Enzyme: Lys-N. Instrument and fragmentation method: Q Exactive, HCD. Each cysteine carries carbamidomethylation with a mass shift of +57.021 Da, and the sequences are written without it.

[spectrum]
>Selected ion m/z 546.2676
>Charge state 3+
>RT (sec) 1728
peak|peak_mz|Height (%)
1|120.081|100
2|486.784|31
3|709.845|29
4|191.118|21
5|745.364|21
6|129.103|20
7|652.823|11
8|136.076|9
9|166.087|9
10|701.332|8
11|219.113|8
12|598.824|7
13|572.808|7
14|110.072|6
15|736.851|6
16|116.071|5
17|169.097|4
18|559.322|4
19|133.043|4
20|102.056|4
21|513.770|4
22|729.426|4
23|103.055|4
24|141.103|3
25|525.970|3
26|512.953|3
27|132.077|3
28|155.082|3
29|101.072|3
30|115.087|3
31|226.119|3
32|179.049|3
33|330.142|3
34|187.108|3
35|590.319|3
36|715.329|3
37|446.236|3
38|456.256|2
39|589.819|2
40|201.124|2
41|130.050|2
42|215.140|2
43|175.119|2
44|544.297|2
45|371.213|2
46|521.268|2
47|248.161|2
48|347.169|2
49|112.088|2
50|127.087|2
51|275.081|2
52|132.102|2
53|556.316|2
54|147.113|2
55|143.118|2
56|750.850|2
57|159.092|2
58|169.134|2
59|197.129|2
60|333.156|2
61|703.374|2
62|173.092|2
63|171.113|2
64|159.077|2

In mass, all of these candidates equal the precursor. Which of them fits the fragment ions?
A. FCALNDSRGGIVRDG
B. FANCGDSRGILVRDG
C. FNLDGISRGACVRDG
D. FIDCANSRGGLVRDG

B. Matched ions (b and y): 4 for A, 12 for B, 3 for C and 4 for D.

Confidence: 0.99
Annotation: 347.169: y3; 446.236: y4; 559.322: y5; 729.426: y7; 486.784: y9++; 544.297: y10++; 572.808: y11++; 652.823: y12++; 709.845: y13++; 745.364: y14++; 219.113: b2; 333.156: b3; 330.142: y3-NH3; 701.332: y13-NH3++; 736.851: y14-NH3++; 191.118: a2; 143.118: int(GI-CO); 171.113: int(GI); 275.081: int(NC); 112.088: immonium R-NH3; 120.081: immonium F; 133.043: immonium C(cam)